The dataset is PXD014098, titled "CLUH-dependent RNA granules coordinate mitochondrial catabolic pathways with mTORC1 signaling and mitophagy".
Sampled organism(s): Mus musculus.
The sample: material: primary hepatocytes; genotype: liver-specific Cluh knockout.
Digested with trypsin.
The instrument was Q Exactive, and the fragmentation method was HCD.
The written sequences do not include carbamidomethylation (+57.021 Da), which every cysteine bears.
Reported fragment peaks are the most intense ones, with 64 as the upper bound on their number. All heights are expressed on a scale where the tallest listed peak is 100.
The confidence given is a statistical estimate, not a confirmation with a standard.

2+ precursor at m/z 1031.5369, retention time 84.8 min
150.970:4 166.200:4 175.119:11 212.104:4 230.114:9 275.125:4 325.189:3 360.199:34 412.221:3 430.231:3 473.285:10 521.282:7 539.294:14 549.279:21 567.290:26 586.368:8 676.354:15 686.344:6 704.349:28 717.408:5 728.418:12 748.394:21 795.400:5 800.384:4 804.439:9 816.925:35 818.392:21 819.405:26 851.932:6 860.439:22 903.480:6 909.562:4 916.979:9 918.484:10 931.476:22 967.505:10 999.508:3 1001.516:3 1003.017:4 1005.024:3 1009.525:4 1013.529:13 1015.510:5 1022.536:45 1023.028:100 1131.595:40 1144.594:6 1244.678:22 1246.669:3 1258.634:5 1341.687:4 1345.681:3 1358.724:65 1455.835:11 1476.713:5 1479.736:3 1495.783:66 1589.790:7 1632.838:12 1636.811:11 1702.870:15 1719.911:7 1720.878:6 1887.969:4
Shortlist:
1) GATLSHHNIVNNSMLIGQR: 0.99
Modified residues: none; Theoretical neutral mass: 2061.0538 Da; Bonds covered: 16 of 18; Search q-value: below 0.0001; From protein: Medium-chain acyl-CoA ligase ACSF2, mitochondrial (Acsf2, Q8VCW8); Location: 272-290; Species: Mus musculus; Precursor neutral mass: 2061.059 Da; Order taken from the database: V10-N11, G17-Q18
Peaks accounted for: 175.119 -> y1, 360.199 -> y3, 473.285 -> y4, 586.368 -> y5, 717.408 -> y6, 804.439 -> y7, 918.484 -> y8, 1131.595 -> y10, 1244.678 -> y11, 1358.724 -> y12, 1495.783 -> y13, 748.394 -> y13^2, 1632.838 -> y14, 816.925 -> y14^2, 860.439 -> y15^2, 916.979 -> y16^2, 967.505 -> y17^2, 1003.017 -> y18^2, 230.114 -> b3, 430.231 -> b5, 567.290 -> b6, 704.349 -> b7, 818.392 -> b8, 931.476 -> b9, 1144.594 -> b11, 1258.634 -> b12, 1476.713 -> b14, 1589.790 -> b15, 795.400 -> b15^2, 1702.870 -> b16, 851.932 -> b16^2, 1887.969 -> b18, 1015.510 -> y9-NH3, 1341.687 -> y12-NH3, 212.104 -> b3-H2O, 325.189 -> b4-H2O, 412.221 -> b5-H2O, 549.279 -> b6-H2O, 686.344 -> b7-H2O, 800.384 -> b8-H2O, 539.294 -> a6, 676.354 -> a7, 903.480 -> a9, 1022.536 -> precursor-H2O^2, 1023.028 -> precursor-NH3^2, 275.125 -> HH internal